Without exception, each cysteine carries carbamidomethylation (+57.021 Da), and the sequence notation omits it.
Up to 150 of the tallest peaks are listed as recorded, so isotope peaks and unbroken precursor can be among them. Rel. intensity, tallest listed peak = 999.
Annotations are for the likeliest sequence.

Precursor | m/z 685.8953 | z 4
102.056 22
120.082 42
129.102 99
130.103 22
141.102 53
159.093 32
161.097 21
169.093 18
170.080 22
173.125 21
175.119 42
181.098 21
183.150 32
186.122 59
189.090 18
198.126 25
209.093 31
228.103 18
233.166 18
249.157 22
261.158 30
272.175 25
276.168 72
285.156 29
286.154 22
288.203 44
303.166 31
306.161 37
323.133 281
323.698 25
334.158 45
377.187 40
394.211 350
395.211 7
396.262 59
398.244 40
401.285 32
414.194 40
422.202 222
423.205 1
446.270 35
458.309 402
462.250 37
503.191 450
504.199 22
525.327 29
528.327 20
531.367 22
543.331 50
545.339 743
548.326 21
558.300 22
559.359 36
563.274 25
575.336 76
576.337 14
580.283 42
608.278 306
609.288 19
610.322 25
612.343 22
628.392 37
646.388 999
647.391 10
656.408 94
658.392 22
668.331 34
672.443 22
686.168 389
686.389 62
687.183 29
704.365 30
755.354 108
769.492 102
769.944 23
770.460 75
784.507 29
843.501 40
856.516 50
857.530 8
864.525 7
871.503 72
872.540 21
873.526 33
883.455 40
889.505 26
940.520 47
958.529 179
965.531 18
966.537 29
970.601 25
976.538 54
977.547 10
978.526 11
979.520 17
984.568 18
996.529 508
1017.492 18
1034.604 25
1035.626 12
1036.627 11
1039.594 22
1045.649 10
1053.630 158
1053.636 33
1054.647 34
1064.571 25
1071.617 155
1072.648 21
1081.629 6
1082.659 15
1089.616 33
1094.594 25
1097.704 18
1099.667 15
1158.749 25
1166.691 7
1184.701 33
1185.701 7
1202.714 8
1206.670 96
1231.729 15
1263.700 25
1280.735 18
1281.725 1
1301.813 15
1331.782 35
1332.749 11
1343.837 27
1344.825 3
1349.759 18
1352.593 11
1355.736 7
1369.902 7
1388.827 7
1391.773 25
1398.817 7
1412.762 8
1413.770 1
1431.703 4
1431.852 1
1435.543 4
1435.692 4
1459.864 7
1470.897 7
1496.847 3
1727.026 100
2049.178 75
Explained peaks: 175.119: y1+; 288.203: y2+; 401.285: y3+; 458.309: y4+; 545.339: y5+; 646.388: y6+; 323.698: y6++; 889.505: y9+; 976.538: y10+; 1089.616: y11+; 1202.714: y12+; 1349.759: y13+; 209.093: b2+; 323.133: b3+; 422.202: b4+; 608.278: b5+; 755.354: b6+; 883.455: b7+; 996.529: b8+; 1206.670: b10+; 1263.700: b11+; 1391.773: b12+; 769.944: b13++; 871.503: y9-H2O+; 958.529: y10-H2O+; 1071.617: y11-H2O+; 1184.701: y12-H2O+; 1331.782: y13-H2O+; 1332.749: y13-NH3+; 1459.864: y14-H2O+; 1727.026: y17-H2O+; 978.526: b8-H2O+; 979.520: b8-NH3+; 1039.594: b19-NH3++; 181.098: a2+; 394.211: a4+; 580.283: a5+; 186.122: int. GK; 233.166: int. FI-CO; 261.158: int. FI; 276.168: int. FK; 286.154: int. VW; 396.262: int. PLGK; 462.250: int. WFK; 543.331: int. PLGKF; 575.336: int. WFKI; 656.408: int. PLGKFI; 120.082: immonium F; 159.093: immonium W; 395.211: a4+ isotope; 423.205: b4+ isotope; 576.337: int. WFKI isotope; 647.391: y6+ isotope; 977.547: y10+ isotope; 1185.701: y12-H2O+ isotope
Best match: (-17.03)-QPNVWFKIPLGKFIISGSVTSGILR
Probability correct: 99%
Close rivals: none in contention
Molecular formula: C131H206N32O32
Calculated mass: 2739.5476 Da
Mass error: +1.6 ppm
Matched intensity: 64%
Cleavages seen: 20 of 24
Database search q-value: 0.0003
From protein: 17 kDa phloem lectin Lec17-3 (E5676_scaffold313G00700, A0A5D3DSL7)
Location: 53-77
Neutral mass: 2739.552 Da
Residues whose order the peaks leave open: Q1-P2, P9-L10, G17-V19

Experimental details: The sample was sourced from Cucumis melo var. momordica. Phloem sap EVs purified, processed by automated SP3 on carboxylate magnetic beads, trypsin digested; nanoLC C18 60 min gradient on TripleTOF 6600plus, data-dependent acquisition. Digestion protease: trypsin. Instrument of acquisition: TripleTOF 5600.